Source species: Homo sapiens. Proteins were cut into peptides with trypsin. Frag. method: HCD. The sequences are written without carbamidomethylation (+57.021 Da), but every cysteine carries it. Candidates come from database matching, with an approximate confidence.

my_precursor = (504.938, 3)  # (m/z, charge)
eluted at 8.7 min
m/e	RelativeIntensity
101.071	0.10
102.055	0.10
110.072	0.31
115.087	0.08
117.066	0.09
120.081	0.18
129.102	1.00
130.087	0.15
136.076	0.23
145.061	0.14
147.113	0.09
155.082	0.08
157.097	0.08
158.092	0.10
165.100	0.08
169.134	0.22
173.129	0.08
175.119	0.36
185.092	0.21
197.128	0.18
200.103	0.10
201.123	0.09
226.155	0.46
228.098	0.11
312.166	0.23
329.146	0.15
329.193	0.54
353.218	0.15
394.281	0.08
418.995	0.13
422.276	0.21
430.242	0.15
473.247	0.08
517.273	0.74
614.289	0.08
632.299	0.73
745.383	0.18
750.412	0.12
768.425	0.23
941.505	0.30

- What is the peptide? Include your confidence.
  SGTTPKPVIN[Deamidated]STPGR
P(correct): 99%

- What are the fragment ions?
  117.066 a2 | 145.061 b2 | 155.082 int. PG | 158.092 y1-NH3 | 165.100 y3²⁺ | 169.134 int. PV-CO | 175.119 y1 | 197.128 int. PV | 226.155 int. PK | 228.098 b3-H2O | 312.166 y3-NH3 | 329.146 b4-H2O | 329.193 y3 | 422.276 int. PKPV | 430.242 y4 | 517.273 y5 | 614.289 y6-H2O | 632.299 y6 | 745.383 y7 | 750.412 b8-H2O | 768.425 b8 | 941.505 y9

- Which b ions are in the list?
  b2 and b8.

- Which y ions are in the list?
  y1, y3, y4, y5, y6, y7 and y9.

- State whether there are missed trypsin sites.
  No site was missed.